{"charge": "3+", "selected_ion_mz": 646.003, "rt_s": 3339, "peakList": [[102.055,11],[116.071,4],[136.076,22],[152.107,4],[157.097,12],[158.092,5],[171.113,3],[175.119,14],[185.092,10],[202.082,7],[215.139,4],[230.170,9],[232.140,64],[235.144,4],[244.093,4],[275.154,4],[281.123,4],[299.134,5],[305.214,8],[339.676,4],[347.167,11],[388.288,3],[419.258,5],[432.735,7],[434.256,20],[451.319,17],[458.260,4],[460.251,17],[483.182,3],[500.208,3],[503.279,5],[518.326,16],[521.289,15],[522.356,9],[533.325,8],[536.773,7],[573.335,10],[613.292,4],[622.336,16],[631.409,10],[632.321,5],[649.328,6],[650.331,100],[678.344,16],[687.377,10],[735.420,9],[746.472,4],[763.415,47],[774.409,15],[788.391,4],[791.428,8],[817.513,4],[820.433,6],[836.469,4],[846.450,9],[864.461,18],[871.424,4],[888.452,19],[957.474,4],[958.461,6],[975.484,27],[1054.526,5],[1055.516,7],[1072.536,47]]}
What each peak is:
175.12	y1
232.14	y2
347.17	y3
460.25	y4
573.34	y5
687.38	y6
774.41	y7
888.45	y8
975.48	y9
1072.54	y10
536.77	y10++
434.26	b1
521.29	b2
650.33	b3
763.42	b4
864.46	b5
158.09	y1-NH3
871.42	y8-NH3
957.47	y9-H2O
958.46	y9-NH3
1054.53	y10-H2O
1055.52	y10-NH3
503.28	b2-H2O
632.32	b3-H2O
846.45	b5-H2O
622.34	a3
735.42	a4
836.47	a5
157.10	internal PS-CO
185.09	internal PS
202.08	internal SN
215.14	internal LT
281.12	internal PSN-H2O
299.13	internal PSN
500.21	internal PSNSN
613.29	internal PSNSNI
102.06	immonium E
305.21	whole tag
Proposed sequence: [TMTpro]-ESELTPSNSNILDGR
Match probability: 99%
Mods: a TMTpro tag on the N-terminus | Explained intensity: 76% | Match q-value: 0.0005 | Neutral mass: 1934.987 Da

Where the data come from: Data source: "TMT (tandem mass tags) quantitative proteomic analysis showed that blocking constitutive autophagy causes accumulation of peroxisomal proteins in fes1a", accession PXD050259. Origin (species): Arabidopsis thaliana. Experimental condition: material: seedlings; medium: MS solid medium. Protease: trypsin. Setup: Q Exactive HF, HCD.